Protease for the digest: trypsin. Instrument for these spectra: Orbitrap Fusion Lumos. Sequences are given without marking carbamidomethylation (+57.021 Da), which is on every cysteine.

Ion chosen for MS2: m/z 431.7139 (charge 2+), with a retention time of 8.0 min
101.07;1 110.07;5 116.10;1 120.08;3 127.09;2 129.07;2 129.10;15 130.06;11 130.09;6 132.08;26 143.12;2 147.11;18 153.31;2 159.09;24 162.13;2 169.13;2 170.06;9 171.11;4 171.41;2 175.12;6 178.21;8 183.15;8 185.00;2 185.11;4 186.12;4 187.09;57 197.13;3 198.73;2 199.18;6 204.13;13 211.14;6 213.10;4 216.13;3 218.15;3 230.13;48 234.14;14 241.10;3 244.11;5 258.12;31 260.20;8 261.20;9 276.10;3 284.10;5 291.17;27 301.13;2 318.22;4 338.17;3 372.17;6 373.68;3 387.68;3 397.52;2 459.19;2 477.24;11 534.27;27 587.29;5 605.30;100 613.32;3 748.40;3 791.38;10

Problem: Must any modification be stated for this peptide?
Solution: No, none to report.

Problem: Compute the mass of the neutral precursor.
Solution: 861.413 Da; that is (m/z − 1.00728) times 2.

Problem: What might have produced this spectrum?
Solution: AWAGWGSK (prob. 99%)

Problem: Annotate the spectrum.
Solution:
101.07  int(AG-CO)
129.07  int(AG)
129.10  y1-H2O
130.09  y1-NH3
147.11  y1
159.09  immonium W
216.13  y2-H2O
230.13  a2
234.14  y2
244.11  int(GW)
258.12  b2
291.17  y3
301.13  int(GWG)
372.17  int(AGWG)
387.68  y7-NH3^2+
477.24  y4
534.27  y5
587.29  y6-H2O
605.30  y6
791.38  y7

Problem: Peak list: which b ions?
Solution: b2.

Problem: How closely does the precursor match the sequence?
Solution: Using the theoretical m/z of 431.7139, one obtains an error of -0.1 ppm.

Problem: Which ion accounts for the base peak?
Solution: The annotation at m/z 605.30 is y6, which stands for the last 6 residues (AGWGSK), charge 1+.

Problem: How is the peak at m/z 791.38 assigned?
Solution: The signal at m/z 791.38 corresponds to y7, namely the last 7 residues (WAGWGSK), charge 1+.